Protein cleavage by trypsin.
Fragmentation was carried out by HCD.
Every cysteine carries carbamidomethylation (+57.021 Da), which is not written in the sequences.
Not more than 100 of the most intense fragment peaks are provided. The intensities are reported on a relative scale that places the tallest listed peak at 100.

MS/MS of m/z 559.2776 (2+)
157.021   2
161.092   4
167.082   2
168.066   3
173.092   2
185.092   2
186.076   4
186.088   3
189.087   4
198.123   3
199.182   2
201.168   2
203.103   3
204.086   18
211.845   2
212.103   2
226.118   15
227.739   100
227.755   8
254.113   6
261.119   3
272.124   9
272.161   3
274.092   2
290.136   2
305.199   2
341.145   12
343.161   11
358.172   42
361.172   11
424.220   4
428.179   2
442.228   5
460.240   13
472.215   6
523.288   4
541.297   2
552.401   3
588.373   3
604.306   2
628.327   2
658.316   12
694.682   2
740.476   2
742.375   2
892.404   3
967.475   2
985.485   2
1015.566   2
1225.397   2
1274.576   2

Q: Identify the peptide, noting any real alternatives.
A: {"STTAVVSNPQN": 0.99}

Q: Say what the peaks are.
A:
358.17	y(3)
460.24	b(5)
341.15	y(3)-NH3
658.32	y(6)
361.17	b(4)
343.16	b(4)-H2O
272.12	b(3)-H2O
472.22	y(4)
442.23	b(5)-H2O
189.09	b(2)
161.09	a(2)
272.16	int. TAV
261.12	y(2)
628.33	b(7)-H2O
290.14	b(3)
742.38	b(8)-H2O
541.30	b(6)-H2O

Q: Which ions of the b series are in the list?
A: b2, b3, b4 and b5.

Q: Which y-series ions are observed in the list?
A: y2, y3, y4 and y6.

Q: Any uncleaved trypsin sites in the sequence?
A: None present.